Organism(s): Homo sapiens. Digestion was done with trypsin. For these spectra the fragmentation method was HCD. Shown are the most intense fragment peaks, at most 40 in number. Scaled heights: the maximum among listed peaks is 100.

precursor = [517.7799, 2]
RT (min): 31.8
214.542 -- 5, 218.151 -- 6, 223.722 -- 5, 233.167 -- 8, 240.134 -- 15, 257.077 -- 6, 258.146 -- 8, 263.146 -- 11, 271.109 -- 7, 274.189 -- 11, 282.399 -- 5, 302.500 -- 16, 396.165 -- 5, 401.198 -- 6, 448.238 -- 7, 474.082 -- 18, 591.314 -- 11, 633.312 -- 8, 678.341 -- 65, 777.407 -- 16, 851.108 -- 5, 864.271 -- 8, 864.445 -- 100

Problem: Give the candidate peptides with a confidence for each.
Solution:
* AVSVSSTEVR | 99%

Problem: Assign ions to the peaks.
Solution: 240.13 [b3-18], 258.15 [b3], 274.19 [y2], 591.31 [y5], 678.34 [y6], 777.41 [y7], 864.45 [y8]